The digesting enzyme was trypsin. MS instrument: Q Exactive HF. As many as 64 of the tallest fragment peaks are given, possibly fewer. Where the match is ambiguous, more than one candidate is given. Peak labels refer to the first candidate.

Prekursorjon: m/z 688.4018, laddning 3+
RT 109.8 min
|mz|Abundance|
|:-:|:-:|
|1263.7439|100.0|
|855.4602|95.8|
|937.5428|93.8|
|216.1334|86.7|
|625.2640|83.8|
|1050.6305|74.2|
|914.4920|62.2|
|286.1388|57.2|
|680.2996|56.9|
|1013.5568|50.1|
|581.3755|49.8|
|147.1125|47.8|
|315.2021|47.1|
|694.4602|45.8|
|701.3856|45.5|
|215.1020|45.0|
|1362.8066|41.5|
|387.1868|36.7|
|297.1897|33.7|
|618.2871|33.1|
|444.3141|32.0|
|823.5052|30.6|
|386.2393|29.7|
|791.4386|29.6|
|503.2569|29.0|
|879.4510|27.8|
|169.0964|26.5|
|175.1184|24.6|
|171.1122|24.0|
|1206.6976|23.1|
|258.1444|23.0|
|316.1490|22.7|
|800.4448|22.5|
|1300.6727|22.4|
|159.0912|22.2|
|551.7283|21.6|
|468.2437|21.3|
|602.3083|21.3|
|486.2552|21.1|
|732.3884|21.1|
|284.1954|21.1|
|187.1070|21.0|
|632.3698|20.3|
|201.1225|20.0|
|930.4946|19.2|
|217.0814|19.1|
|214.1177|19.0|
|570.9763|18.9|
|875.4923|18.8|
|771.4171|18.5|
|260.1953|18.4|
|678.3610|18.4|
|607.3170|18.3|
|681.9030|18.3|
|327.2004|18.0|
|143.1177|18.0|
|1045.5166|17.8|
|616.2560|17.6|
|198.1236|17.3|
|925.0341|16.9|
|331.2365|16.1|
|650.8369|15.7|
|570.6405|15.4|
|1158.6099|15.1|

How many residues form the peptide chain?
It has 20 residues.

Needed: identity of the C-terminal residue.
Lysine, written K.

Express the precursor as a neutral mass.
Evaluating 3 × (m/z − 1.00728) gives 2062.184 Da.

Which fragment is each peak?
147.1125	y(1) +K
260.1953	y(2) +I
331.2365	y(3) +A
444.3141	y(4) +L
581.3755	y(5) +H
694.4602	y(6) +L
823.5052	y(7) +E
937.5428	y(8) +N
1050.6305	y(9) +L
1206.6976	y(11) +GV
1263.7439	y(12) +G
632.3698	y(12)^2+
1362.8066	y(13) +V
681.9030	y(13)^2+
216.1334	b(2) +SK
315.2021	b(3) +V
386.2393	b(4) +A
602.3083	b(6) +SE
701.3856	b(7) +V
800.4448	b(8) +V
914.4920	b(10) +GG
1013.5568	b(11) +V
198.1236	b(2)-18
297.1897	b(3)-18
143.1177	internal VA-28
171.1122	internal VA
214.1177	internal VGG
217.0814	internal SE
258.1444	internal VAS
316.1490	internal SEV
327.2004	internal VLN
387.1868	internal VASE

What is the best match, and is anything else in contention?
SKVASEVVGGVLNELHLAIK (prob. 99%)

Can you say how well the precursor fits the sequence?
Taking 688.4002 as the calculated m/z, the error equals +2.4 ppm.

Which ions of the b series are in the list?
b2, b3, b4, b6, b7, b8, b10 and b11.